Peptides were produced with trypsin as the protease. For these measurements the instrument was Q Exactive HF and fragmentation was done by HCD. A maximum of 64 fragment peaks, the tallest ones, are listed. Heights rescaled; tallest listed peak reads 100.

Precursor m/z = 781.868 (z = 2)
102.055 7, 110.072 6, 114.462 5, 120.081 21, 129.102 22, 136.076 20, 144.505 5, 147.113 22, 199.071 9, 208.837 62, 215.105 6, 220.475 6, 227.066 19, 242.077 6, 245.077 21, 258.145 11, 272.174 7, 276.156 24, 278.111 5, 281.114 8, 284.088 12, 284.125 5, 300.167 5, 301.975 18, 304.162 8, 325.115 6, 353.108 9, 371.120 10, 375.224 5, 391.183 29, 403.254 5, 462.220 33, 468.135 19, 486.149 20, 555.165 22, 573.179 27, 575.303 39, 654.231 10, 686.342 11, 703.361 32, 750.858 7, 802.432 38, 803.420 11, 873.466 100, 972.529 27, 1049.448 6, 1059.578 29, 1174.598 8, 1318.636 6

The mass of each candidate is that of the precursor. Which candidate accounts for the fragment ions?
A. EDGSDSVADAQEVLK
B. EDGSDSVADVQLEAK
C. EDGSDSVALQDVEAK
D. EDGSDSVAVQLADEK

Chosen: D (EDGSDSVAVQLADEK). b and y ions that find a matching peak: 8 for A, 8 for B, 8 for C and 13 for D.

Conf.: 90%
Ion assignments:
y1+ 147.11
y2+ 276.16
y3+ 391.18
y4+ 462.22
y5+ 575.30
y6+ 703.36
y7+ 802.43
y8+ 873.47
y9+ 972.53
y10+ 1059.58
y11+ 1174.60
y13+ 1318.64
b2+ 245.08
y1-H2O+ 129.10
y2-H2O+ 258.15
y6-NH3+ 686.34
b2-H2O+ 227.07
b3-H2O+ 284.09
b4-H2O+ 371.12
b5-H2O+ 486.15
b6-H2O+ 573.18
a1+ 102.06